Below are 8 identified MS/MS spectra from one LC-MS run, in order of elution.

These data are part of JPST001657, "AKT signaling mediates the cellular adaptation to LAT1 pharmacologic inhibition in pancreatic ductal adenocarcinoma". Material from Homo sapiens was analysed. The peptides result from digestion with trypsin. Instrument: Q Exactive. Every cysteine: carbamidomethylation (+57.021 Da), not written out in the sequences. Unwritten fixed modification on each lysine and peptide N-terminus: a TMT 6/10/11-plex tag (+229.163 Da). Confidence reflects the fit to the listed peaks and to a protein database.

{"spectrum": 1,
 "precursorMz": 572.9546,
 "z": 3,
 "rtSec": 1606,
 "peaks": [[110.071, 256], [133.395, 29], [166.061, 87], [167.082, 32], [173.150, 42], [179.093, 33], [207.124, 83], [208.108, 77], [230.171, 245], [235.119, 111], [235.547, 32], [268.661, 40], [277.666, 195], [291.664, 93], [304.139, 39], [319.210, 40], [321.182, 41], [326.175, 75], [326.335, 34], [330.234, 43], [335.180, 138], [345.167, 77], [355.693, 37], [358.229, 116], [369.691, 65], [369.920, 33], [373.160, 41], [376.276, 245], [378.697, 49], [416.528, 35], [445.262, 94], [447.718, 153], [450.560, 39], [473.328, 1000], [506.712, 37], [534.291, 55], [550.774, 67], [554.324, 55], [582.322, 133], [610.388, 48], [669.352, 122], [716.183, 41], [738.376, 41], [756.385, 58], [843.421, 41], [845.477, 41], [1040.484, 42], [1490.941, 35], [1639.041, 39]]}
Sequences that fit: {"QSHSSSS[+79.9663]PHPK": "highly likely"}
Modifications: phosphorylation on S7
Molecular formula: C64[13C]8H116N19[15N]2O25P
Calculated mass: 1715.8398 Da
Precursor mass error: +1.3 ppm
Bond coverage: 9 of 10
Neutral mass: 1715.842 Da
Peak annotations:
y1 +K	376.276
y2 +P	473.328
y3 +H	610.388
b1 +Q	358.229
b2 +S	445.262
b3 +H	582.322
b3^2+	291.664
b4 +S	669.352
b4^2+	335.180
b5 +S	756.385
b5^2+	378.697
b6 +S	843.421
b4-H2O^2+	326.175
b5-H2O	738.376
b5-H2O^2+	369.691
a1	330.234
a3	554.324
int PH-CO	207.124
int PH	235.119
imm(H)	110.071
tag ion	230.171

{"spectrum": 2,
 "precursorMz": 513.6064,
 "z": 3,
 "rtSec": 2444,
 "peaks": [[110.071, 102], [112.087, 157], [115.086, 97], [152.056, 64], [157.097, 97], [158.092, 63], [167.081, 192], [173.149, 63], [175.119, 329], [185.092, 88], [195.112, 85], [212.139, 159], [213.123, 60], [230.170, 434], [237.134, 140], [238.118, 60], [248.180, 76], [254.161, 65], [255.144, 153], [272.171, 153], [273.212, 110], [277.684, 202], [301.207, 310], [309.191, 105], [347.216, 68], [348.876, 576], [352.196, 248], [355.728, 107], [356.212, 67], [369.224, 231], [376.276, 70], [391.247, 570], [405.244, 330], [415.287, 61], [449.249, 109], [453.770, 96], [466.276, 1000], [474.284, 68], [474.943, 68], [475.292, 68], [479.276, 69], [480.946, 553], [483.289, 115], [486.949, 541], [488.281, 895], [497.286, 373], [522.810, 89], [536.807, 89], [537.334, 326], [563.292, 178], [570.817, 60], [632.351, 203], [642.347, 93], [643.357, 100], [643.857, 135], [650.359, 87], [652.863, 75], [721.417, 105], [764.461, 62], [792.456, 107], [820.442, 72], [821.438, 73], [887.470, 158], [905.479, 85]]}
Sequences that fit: {"APRPSAPS[+79.9663]PPPR": "almost certain"}
Modifications: phosphorylation on S8
Molecular formula: C62[13C]4H109N19[15N]O20P
Calculated mass: 1537.7969 Da
Precursor mass error: +0.3 ppm
Bond coverage: 8 of 11
Neutral mass: 1537.797 Da
Peak annotations:
y1 +R	175.119
y2 +P	272.171
y3 +P	369.224
y4 +P	466.276
b1 +A	301.207
b3^2+ +PR	277.684
b6^2+ +PSA	405.244
b7^2+ +P	453.770
y1-NH3	158.092
y2-H2O	254.161
y2-NH3	255.144
y3-NH3	352.196
y4-NH3	449.249
y6-H3PO4	632.351
y9-H3PO4	887.470
y11-H3PO4^2+	570.817
b3-NH3	537.334
b5-NH3	721.417
b6-NH3	792.456
b8-H3PO4^2+	488.281
b9-H3PO4^2+	536.807
a1	273.212
precursor-H3PO4^3+	480.946
int PS-CO	157.097
int PS-H2O	167.081
int PS	185.092
int PP	195.112
imm(R-NH3)	112.087
tag ion	230.170

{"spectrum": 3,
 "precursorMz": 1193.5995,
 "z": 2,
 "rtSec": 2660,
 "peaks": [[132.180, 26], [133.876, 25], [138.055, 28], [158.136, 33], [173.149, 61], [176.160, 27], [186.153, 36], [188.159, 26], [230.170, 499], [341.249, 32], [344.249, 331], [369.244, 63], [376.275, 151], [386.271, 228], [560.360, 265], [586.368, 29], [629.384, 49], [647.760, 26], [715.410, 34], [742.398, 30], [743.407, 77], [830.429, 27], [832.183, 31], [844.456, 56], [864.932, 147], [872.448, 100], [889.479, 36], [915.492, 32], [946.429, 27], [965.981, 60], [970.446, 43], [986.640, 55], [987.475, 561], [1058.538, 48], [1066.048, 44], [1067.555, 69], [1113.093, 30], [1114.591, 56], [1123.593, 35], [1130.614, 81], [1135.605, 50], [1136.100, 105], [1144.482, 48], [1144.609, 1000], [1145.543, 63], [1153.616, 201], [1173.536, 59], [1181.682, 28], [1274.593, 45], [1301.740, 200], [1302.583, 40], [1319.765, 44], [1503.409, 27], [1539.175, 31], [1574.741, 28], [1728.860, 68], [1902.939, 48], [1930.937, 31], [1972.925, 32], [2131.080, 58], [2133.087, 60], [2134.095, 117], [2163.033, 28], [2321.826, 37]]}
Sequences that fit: {"RPMEEDGEEKS[+79.9663]PSK": "almost certain"}
Modifications: phosphorylation on S11
Molecular formula: C89[13C]12H168N22[15N]3O36PS
Calculated mass: 2385.1856 Da
Precursor mass error: -0.5 ppm
Bond coverage: 9 of 13
Neutral mass: 2385.184 Da
Peak annotations:
y1 +K	376.275
y3 +PS	560.360
b1 +R	386.271
b4 +PME	743.407
b5 +E	872.448
b6 +D	987.475
b8 +GE	1173.536
b9 +E	1302.583
b10^2+ +K	830.429
y4-H3PO4	629.384
y5-H3PO4	986.640
y8-H3PO4	1301.740
y13-H3PO4	1902.939
b6-NH3	970.446
b11-H3PO4	1728.860
b11-H3PO4^2+	864.932
a3	586.368
a4	715.410
a5	844.456
a8	1145.543
a9	1274.593
precursor-H3PO4^2+	1144.609
tag ion	230.170

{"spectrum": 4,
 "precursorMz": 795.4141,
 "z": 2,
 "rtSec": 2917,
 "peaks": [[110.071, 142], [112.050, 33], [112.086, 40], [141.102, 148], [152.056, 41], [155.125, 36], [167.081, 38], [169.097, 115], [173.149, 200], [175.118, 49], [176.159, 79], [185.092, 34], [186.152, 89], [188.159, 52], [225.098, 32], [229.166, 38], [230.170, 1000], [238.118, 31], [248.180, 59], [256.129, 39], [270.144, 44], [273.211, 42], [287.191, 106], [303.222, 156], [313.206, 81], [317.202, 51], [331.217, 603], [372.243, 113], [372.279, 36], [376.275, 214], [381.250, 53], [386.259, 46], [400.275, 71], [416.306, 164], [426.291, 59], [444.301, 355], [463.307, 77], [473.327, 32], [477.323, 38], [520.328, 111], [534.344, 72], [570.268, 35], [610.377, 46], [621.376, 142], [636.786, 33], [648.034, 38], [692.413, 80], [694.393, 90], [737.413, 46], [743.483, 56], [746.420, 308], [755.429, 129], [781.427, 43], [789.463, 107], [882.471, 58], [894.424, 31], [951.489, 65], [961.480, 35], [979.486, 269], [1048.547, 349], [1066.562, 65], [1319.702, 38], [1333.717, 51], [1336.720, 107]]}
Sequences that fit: {"TLPS[+79.9663]TSSSGSK": "almost certain"}
Modifications: phosphorylation on S4
Molecular formula: C58[13C]8H115N14[15N]2O26P
Calculated mass: 1588.8115 Da
Precursor mass error: +1.3 ppm
Bond coverage: 8 of 10
Neutral mass: 1588.814 Da
Peak annotations:
y1 +K	376.275
y2 +S	463.307
y3 +G	520.328
y5 +SS	694.393
y6 +S	781.427
y7 +T	882.471
b1 +T	331.217
b2 +L	444.301
y8-H3PO4	951.489
y9-H3PO4	1048.547
b2-H2O	426.291
b4-H3PO4	610.377
a1	303.222
a2	416.306
precursor-H3PO4^2+	746.420
tag ion	230.170

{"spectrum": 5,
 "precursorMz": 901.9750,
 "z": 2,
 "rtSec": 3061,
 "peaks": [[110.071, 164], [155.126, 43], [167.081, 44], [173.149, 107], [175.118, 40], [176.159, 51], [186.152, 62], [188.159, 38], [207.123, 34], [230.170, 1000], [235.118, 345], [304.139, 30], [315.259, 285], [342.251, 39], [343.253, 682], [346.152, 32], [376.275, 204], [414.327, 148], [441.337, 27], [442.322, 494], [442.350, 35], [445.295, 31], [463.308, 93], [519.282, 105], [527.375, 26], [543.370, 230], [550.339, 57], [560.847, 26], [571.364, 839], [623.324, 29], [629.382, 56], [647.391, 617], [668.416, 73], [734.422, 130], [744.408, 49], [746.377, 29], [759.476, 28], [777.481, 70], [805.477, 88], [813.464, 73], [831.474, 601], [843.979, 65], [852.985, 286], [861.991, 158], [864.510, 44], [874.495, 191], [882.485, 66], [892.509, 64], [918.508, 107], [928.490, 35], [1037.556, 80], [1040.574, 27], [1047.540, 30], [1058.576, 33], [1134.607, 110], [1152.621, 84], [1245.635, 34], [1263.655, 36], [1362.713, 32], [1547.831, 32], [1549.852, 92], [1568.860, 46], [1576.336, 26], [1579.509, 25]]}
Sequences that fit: {"LVEPHS[+79.9663]PSPSSK": "almost certain"}
Modifications: phosphorylation on S6
Molecular formula: C71[13C]8H130N17[15N]2O26P
Calculated mass: 1801.9381 Da
Precursor mass error: -1.5 ppm
Bond coverage: 11 of 11
Neutral mass: 1801.935 Da
Peak annotations:
y1 +K	376.275
y2 +S	463.308
y3 +S	550.339
y4 +P	647.391
y5 +S	734.422
y6 +P	831.474
b1 +L	343.253
b2 +V	442.322
b3 +E	571.364
b4 +P	668.416
b5 +H	805.477
y2-H2O	445.295
y4-H2O	629.382
y6-H2O	813.464
y8-H3PO4	1037.556
y8-H3PO4^2+	519.282
y9-H3PO4	1134.607
y10-H3PO4	1263.655
y11-H3PO4	1362.713
b6-H3PO4	874.495
b8-H3PO4	1058.576
a1	315.259
a2	414.327
a3	543.370
a5	777.481
precursor-H3PO4^2+	852.985
int PH-CO	207.123
int PH	235.118
imm(H)	110.071
tag ion	230.170

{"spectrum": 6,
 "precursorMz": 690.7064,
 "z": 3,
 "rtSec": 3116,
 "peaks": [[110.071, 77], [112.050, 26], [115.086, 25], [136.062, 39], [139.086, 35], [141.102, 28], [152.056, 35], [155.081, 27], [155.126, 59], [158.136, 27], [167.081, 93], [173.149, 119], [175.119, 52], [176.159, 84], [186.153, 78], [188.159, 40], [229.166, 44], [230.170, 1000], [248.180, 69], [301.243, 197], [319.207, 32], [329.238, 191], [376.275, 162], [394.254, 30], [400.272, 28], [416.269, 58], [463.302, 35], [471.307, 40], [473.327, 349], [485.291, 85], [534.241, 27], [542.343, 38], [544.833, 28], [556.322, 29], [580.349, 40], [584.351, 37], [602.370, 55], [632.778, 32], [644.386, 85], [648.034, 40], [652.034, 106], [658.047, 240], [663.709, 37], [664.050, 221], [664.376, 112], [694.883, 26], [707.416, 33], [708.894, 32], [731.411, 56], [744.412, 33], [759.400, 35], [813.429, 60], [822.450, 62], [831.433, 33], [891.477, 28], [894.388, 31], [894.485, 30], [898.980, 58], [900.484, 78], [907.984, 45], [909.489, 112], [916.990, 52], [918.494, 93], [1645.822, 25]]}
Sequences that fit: {"VSS[+79.9663]AEGAAKEEPK": "almost certain"}
Modifications: phosphorylation on S3
Molecular formula: C78[13C]12H152N18[15N]3O31P
Calculated mass: 2069.1014 Da
Precursor mass error: -2.0 ppm
Bond coverage: 8 of 12
Neutral mass: 2069.097 Da
Peak annotations:
y1 +K	376.275
y2 +P	473.327
y3 +E	602.370
y4 +E	731.411
y5^2+ +K	544.833
y8^2+ +GAA	644.386
b1 +V	329.238
b2 +S	416.269
y12-H3PO4^2+	822.450
b3-H3PO4	485.291
b4-H3PO4	556.322
b7-H3PO4	813.429
a1	301.243
precursor-H3PO4^3+	658.047
tag ion	230.170

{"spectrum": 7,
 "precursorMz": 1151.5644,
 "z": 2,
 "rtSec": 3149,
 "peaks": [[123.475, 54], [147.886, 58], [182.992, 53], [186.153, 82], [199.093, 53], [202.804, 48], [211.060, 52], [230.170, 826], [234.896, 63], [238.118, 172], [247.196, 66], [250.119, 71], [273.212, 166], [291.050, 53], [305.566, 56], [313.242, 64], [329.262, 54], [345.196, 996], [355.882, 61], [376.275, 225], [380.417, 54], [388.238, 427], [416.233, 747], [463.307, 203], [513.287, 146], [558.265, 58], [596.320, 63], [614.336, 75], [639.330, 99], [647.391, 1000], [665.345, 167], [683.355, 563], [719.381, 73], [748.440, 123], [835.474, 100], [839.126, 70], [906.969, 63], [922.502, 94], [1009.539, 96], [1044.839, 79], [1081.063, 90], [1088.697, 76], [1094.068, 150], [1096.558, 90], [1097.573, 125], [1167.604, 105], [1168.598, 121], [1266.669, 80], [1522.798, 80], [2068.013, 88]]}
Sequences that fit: {"DAPTS[+79.9663]PASVASSSSTPSSK": "highly likely", "DAPTSPAS[+79.9663]VASSSSTPSSK": "less likely"}
Modifications: phosphorylation on S5
Molecular formula: C87[13C]8H159N22[15N]2O39P
Calculated mass: 2301.1143 Da
Precursor mass error: -0.0 ppm
Bond coverage: 14 of 18
Neutral mass: 2301.114 Da
Peak annotations (first sequence):
y1 +K	376.275
y2 +S	463.307
y4 +PS	647.391
y5 +T	748.440
y6 +S	835.474
y7 +S	922.502
y8 +S	1009.539
y9 +S	1096.558
y10 +A	1167.604
y11 +V	1266.669
b1 +D	345.196
b2 +A	416.233
b3 +P	513.287
b4 +T	614.336
b4-H2O	596.320
b5-H3PO4	683.355
a2	388.238
tag ion	230.170
y10 isotope	1168.598

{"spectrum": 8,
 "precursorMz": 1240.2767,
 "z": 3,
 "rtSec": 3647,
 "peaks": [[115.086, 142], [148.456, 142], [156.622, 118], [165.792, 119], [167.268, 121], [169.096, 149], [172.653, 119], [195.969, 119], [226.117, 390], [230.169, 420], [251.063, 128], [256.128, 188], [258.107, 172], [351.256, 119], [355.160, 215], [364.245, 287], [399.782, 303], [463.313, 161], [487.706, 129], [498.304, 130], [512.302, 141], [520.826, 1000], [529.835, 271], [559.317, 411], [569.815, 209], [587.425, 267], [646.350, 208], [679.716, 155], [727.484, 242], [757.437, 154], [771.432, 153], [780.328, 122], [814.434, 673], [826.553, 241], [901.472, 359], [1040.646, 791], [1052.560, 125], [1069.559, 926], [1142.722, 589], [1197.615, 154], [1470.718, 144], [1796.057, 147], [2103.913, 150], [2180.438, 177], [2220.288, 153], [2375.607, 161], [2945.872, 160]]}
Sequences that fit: {"KAS[+79.9663]VVDPSTESSPAPQEGSEQPASPASPLSSR": "highly likely"}
Modifications: phosphorylation on S3
Molecular formula: C148[13C]8H255N40[15N]2O60P
Calculated mass: 3717.8140 Da
Precursor mass error: -1.6 ppm
Bond coverage: 10 of 31
Neutral mass: 3717.808 Da
Peak annotations:
y5	559.317
y6 +S	646.350
y8 +PA	814.434
y9 +S	901.472
y11 +PA	1069.559
y12 +Q	1197.615
y15 +GSE	1470.718
b1 +K	587.425
b5^2+	512.302
b6^2+ +D	569.815
b3-H3PO4	727.484
b3-H3PO4^2+	364.245
b4-H3PO4	826.553
b5-H3PO4^2+	463.313
b6-H3PO4	1040.646
b6-H3PO4^2+	520.826
b11-H3PO4^2+	771.432
int PA	169.096
int PQ	226.117
int SPA	256.128
int QE	258.107
int PQE	355.160
tag ion	230.169